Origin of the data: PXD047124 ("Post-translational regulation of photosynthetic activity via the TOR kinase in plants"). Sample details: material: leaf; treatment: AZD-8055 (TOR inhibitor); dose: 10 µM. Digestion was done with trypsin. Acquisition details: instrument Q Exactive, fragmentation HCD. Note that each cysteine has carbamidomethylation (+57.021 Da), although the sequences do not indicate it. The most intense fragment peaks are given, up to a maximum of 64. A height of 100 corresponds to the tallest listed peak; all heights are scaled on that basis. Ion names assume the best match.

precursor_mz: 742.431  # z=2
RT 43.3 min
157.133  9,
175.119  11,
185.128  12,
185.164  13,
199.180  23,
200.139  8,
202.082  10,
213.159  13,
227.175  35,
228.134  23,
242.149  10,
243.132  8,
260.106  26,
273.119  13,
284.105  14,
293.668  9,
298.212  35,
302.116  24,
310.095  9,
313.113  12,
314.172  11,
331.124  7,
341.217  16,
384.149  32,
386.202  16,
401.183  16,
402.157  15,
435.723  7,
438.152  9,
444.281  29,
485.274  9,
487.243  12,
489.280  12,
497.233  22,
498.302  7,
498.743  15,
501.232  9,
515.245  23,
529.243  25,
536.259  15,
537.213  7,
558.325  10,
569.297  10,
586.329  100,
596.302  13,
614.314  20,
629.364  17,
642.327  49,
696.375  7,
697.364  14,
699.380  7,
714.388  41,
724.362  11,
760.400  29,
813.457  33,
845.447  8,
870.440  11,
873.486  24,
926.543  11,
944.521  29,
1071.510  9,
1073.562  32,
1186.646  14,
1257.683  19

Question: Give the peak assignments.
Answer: y4 at 444.28, y5 at 558.33, y6 at 629.36, y7 at 760.40, y8 at 873.49, y9 at 944.52, y10 at 1073.56, y11 at 1186.65, y12 at 1257.68, b2 at 227.18, b3 at 298.21, b9 at 926.54, a2 at 199.18, int(ALE) at 314.17

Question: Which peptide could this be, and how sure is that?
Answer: LLALEALMANPSIK [99%]

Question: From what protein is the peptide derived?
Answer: Elongation factor TuA, chloroplastic (TUFA, Q40450, Nicotiana sylvestris), residues 245 to 258 (other genes whose proteins hold it: 3).